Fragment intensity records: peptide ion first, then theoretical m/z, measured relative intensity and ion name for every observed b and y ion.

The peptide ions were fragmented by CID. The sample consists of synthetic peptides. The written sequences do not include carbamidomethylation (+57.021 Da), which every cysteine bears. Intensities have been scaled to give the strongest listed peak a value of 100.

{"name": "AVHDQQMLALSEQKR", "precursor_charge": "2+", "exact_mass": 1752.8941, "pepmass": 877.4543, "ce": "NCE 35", "mzs": [303.214, 308.172, 405.682, 416.238, 423.199, 431.272, 538.300, 551.257, 554.284, 560.315, 597.800, 602.329, 647.347, 662.322, 666.359, 679.316, 723.872, 726.351, 760.431, 790.398, 792.402, 810.356, 831.468, 841.936, 923.440, 944.552, 994.477, 1075.593, 1107.562, 1194.594, 1203.651, 1323.636, 1331.710, 1446.737, 1451.695, 1579.790], "intensities": [1.0, 7.3, 3.1, 2.1, 18.8, 16.7, 2.1, 17.7, 1.0, 12.5, 4.2, 5.2, 58.3, 4.2, 10.4, 26.0, 6.2, 2.1, 45.8, 6.2, 100.0, 25.0, 74.0, 15.6, 38.5, 40.6, 34.4, 45.8, 33.3, 6.2, 27.1, 6.2, 49.0, 25.0, 5.2, 12.5], "label": ["y(2)", "b(3)", "b(7)(2+)", "y(7)(2+)", "b(4)", "y(3)", "y(9)(2+)", "b(5)", "b(10)(2+)", "y(4)", "b(11)(2+)", "y(10)(2+)", "y(5)", "b(12)(2+)", "y(11)(2+)", "b(6)", "y(12)(2+)", "b(13)(2+)", "y(6)", "b(14)(2+)", "y(13)(2+)", "b(7)", "y(7)", "y(14)(2+)", "b(8)", "y(8)", "b(9)", "y(9)", "b(10)", "b(11)", "y(10)", "b(12)", "y(11)", "y(12)", "b(13)", "b(14)"]}

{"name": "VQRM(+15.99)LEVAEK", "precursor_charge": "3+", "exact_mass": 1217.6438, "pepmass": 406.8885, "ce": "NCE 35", "mzs": [147.113, 223.634, 228.134, 266.139, 276.155, 322.681, 344.697, 347.193, 384.235, 387.202, 436.737, 446.261, 472.255, 496.266, 531.271, 536.776, 560.295, 575.304, 644.355, 688.388, 773.397, 872.466], "intensities": [5.0, 2.0, 10.0, 4.0, 6.0, 10.0, 1.0, 18.0, 2.0, 24.0, 7.0, 51.0, 4.0, 68.0, 3.0, 9.0, 100.0, 21.0, 3.0, 3.0, 5.0, 1.0], "label": ["y(1)", "y(4)(2+)", "b(2)", "b(4)(2+)", "y(2)", "b(5)(2+)", "y(6)(2+)", "y(3)", "b(3)", "b(6)(2+)", "b(7)(2+)", "y(4)", "b(8)(2+)", "y(8)(2+)", "b(4)", "b(9)(2+)", "y(9)(2+)", "y(5)", "b(5)", "y(6)", "b(6)", "b(7)"]}

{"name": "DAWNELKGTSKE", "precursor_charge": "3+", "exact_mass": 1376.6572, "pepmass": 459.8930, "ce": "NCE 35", "mzs": [148.060, 187.071, 261.132, 276.155, 325.179, 363.187, 373.151, 381.721, 429.211, 446.243, 503.264, 521.257, 551.762, 596.304, 616.236, 631.822, 729.320], "intensities": [3.0, 14.0, 1.0, 1.0, 4.0, 2.0, 5.0, 7.0, 3.0, 4.0, 27.0, 9.0, 2.0, 100.0, 10.0, 1.0, 2.0], "label": ["y(1)", "b(2)", "y(5)(2+)", "y(2)", "y(6)(2+)", "y(3)", "b(3)", "y(7)(2+)", "b(7)(2+)", "y(8)(2+)", "y(9)(2+)", "y(5)", "b(10)(2+)", "y(10)(2+)", "b(5)", "y(11)(2+)", "b(6)"]}

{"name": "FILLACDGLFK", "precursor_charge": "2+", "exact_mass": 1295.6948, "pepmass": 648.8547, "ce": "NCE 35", "mzs": [261.160, 294.181, 374.244, 407.265, 464.287, 487.328, 518.778, 558.365, 579.314, 718.396, 739.344, 810.381, 833.423, 890.444, 923.466, 1003.528, 1036.550, 1150.597], "intensities": [37.0, 8.0, 46.0, 2.0, 7.0, 23.0, 37.0, 22.0, 8.0, 4.0, 51.0, 100.0, 4.0, 3.0, 63.0, 10.0, 86.0, 8.0], "label": ["b(2)", "y(2)", "b(3)", "y(3)", "y(4)", "b(4)", "y(9)(2+)", "b(5)", "y(5)", "b(6)", "y(6)", "y(7)", "b(7)", "b(8)", "y(8)", "b(9)", "y(9)", "b(10)"]}

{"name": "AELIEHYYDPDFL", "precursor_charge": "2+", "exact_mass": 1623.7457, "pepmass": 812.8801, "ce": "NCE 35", "mzs": [279.170, 314.171, 427.255, 491.250, 567.759, 606.277, 616.285, 673.799, 693.357, 712.840, 747.333, 769.340, 777.362, 856.420, 932.404, 1019.483, 1069.463, 1134.510, 1198.505, 1311.589, 1346.590], "intensities": [3.0, 1.0, 2.0, 25.0, 3.0, 13.0, 4.0, 16.0, 2.0, 2.0, 100.0, 4.0, 2.0, 3.0, 1.0, 25.0, 2.0, 57.0, 2.0, 1.0, 11.0], "label": ["y(2)", "b(3)", "b(4)", "y(4)", "b(9)(2+)", "y(5)", "b(10)(2+)", "b(11)(2+)", "b(6)", "y(11)(2+)", "b(12)(2+)", "y(6)", "y(12)(2+)", "b(7)", "y(7)", "b(8)", "y(8)", "b(9)", "y(9)", "y(10)", "b(11)"]}

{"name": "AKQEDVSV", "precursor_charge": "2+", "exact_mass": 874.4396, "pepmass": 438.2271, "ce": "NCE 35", "mzs": [200.139, 205.118, 304.187, 328.198, 336.172, 379.688, 402.709, 419.214, 457.241, 548.256, 572.267, 671.336, 676.315, 758.368], "intensities": [10.0, 71.0, 10.0, 4.0, 2.0, 19.0, 1.0, 21.0, 26.0, 4.0, 18.0, 100.0, 17.0, 63.0], "label": ["b(2)", "y(2)", "y(3)", "b(3)", "b(6)(2+)", "b(7)(2+)", "y(7)(2+)", "y(4)", "b(4)", "y(5)", "b(5)", "b(6)", "y(6)", "b(7)"]}

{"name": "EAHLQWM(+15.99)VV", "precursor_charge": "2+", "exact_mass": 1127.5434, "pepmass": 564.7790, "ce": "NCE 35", "mzs": [217.155, 338.146, 364.190, 451.230, 456.705, 506.239, 550.269, 579.289, 765.368, 912.403, 1011.472], "intensities": [7.0, 4.0, 3.0, 2.0, 19.0, 100.0, 6.0, 5.0, 3.0, 17.0, 4.0], "label": ["y(2)", "b(3)", "y(3)", "b(4)", "b(7)(2+)", "b(8)(2+)", "y(4)", "b(5)", "b(6)", "b(7)", "b(8)"]}

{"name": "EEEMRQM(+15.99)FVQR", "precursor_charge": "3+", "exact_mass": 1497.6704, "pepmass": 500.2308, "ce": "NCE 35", "mzs": [175.119, 201.627, 259.092, 275.161, 303.178, 348.679, 402.246, 412.708, 475.689, 490.758, 549.314, 556.279, 598.757, 620.800, 675.277, 696.350, 803.335, 824.408], "intensities": [4.1, 3.1, 2.0, 13.3, 29.6, 6.1, 69.4, 10.2, 6.1, 85.7, 100.0, 37.7, 1.0, 30.6, 1.0, 9.2, 2.0, 4.1], "label": ["y(1)", "y(3)(2+)", "b(2)", "y(4)(2+)", "y(2)", "y(5)(2+)", "y(3)", "y(6)(2+)", "b(7)(2+)", "y(7)(2+)", "y(4)", "y(8)(2+)", "b(9)(2+)", "y(9)(2+)", "b(5)", "y(5)", "b(6)", "y(6)"]}

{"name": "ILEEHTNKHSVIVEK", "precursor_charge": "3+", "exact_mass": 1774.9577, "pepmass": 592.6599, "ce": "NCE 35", "mzs": [227.175, 244.658, 276.155, 337.708, 356.218, 362.187, 375.224, 406.237, 470.285, 483.256, 485.261, 488.308, 527.306, 551.786, 577.830, 587.376, 622.320, 644.836, 646.359, 674.408, 701.378, 710.881, 723.367, 750.912, 775.402, 811.467, 815.433, 831.944, 837.410, 965.505], "intensities": [6.0, 1.0, 2.0, 8.0, 2.0, 1.0, 3.0, 21.0, 2.0, 4.0, 5.0, 3.0, 3.0, 6.0, 11.0, 11.0, 3.0, 2.0, 15.0, 15.0, 11.0, 18.0, 2.0, 12.0, 100.0, 9.0, 30.0, 37.0, 3.0, 9.0], "label": ["b(2)", "y(4)(2+)", "y(2)", "y(6)(2+)", "b(3)", "b(6)(2+)", "y(3)", "y(7)(2+)", "y(8)(2+)", "b(8)(2+)", "b(4)", "y(4)", "y(9)(2+)", "b(9)(2+)", "y(10)(2+)", "y(5)", "b(5)", "b(11)(2+)", "y(11)(2+)", "y(6)", "b(12)(2+)", "y(12)(2+)", "b(6)", "b(13)(2+)", "y(13)(2+)", "y(7)", "b(14)(2+)", "y(14)(2+)", "b(7)", "b(8)"]}